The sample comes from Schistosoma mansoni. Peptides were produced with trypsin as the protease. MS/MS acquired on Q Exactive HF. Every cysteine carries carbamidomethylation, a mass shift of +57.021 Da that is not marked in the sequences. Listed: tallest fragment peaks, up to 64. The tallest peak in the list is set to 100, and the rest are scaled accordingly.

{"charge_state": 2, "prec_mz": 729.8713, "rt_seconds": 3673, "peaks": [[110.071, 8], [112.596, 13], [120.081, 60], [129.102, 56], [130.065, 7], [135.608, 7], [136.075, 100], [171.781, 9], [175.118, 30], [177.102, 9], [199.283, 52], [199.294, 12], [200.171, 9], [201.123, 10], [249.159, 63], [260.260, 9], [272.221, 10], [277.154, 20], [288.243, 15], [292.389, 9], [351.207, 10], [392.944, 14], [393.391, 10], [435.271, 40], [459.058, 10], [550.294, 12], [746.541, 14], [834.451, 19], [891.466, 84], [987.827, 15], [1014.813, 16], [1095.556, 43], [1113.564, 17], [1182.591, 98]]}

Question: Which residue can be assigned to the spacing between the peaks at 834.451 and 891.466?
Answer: The gap equals 57.015 and corresponds to glycine (G), which has a residue mass of 57.021.

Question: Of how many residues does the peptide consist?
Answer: 13 residues long.

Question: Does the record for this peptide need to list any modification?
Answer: No, none to report.

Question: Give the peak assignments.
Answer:
175.118 → y1 +R
435.271 → y3 +FI
550.294 → y4 +D
834.451 → y7 +GQV
891.466 → y8 +G
1095.556 → y10 +GF
1182.591 → y11 +S
277.154 → b2 +IY
249.159 → a2
120.081 → F immonium
136.075 → Y immonium

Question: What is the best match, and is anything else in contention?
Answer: IYSGFGGQVDFIR [very high, 99%]

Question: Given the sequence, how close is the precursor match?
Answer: Theory gives m/z 729.8724; the error is then -1.6 ppm.